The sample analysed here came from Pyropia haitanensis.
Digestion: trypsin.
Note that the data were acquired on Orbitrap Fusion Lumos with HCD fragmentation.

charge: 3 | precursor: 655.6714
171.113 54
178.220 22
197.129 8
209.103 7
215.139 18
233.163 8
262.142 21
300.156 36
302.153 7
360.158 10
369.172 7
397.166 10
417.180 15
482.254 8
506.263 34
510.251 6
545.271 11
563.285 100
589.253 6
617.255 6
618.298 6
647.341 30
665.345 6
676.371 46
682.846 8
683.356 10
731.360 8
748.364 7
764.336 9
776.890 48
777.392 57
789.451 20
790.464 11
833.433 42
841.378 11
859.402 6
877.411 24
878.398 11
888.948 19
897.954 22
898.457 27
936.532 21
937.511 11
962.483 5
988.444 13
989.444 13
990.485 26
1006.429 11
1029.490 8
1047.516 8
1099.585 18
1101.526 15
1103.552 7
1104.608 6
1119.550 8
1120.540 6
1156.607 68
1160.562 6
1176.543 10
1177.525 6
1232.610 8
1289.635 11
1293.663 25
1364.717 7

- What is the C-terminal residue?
  Lysine (K)

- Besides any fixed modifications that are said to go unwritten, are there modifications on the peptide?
  The answer is no.

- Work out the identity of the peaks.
  262.142 is y2 +DK, 506.263 is y4 +PF, 563.285 is y5 +G, 676.371 is y6 +I, 789.451 is y7 +L, 936.532 is y8 +F, 1099.585 is y9 +Y, 1156.607 is y10 +G, 1293.663 is y11 +H, 647.341 is y11²⁺, 1364.717 is y12 +A, 682.846 is y12²⁺, 748.364 is y13²⁺ +M, 776.890 is y14²⁺ +G, 833.433 is y15²⁺ +I, 897.954 is y16²⁺ +E, 171.113 is b2 +GL, 300.156 is b3 +E, 1029.490 is b10, 1176.543 is b11 +F, 1289.635 is b12 +L, 545.271 is y5-H2O, 888.948 is y16-H2O²⁺, 209.103 is int(AH), 302.153 is int(IGM), 360.158 is int(PFD), 397.166 is int(GMAH), 417.180 is int(GPFD), 777.392 is y14²⁺+i, 898.457 is y16²⁺+i

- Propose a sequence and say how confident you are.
  * GLEIGMAHGYFLIGPFDK, confident

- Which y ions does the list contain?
  y2, y4, y5, y6, y7, y8, y9, y10, y11, y12, y13, y14, y15 and y16.

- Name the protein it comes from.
  Photosystem I reaction center subunit XI (psaL, Q1XDR5, Pyropia yezoensis), residues 47 to 64; the same sequence is also encoded elsewhere (other genes: 1).

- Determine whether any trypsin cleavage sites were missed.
  None present.